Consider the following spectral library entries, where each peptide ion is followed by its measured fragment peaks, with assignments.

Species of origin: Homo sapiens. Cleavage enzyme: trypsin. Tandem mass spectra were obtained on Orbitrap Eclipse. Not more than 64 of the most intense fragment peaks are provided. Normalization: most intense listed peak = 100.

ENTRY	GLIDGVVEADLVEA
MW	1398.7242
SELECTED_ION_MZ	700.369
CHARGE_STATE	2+
Product m/z    I(rel)         annotation
--------------------------------------------
102.054        9              imm. E
104.052        7
120.080        16
132.353        5
136.076        6
143.117        8              a2
166.086        25
171.112        9              b2
175.070        10
175.119        6
199.181        14             int. LI-CO
201.086        100            y2-H2O
201.121        11
210.023        6
219.097        24             y2
227.175        17             int. LI
229.118        24             int. ID
240.097        6
253.118        12
284.196        8              b3
300.156        12             y3-H2O
316.114        7              int. EAD
339.200        6
399.225        12             b4
415.179        7              int. VEAD
429.198        8              int. EADL
442.226        16
457.236        8
500.273        8
523.281        5
528.259        11             y5-H2O
555.313        16             b6
562.321        6
627.335        7
654.382        15             b7
662.329        8
684.357        8
760.324        6
761.345        9
783.430        12             b8
797.430        7
799.376        16
854.472        7              b9
904.020        6
912.450        8
951.481        7              b10-H2O
968.482        7
969.490        44             b10
978.482        7
989.472        7
1082.567       18             b11
1083.543       7
Match confidence: 99%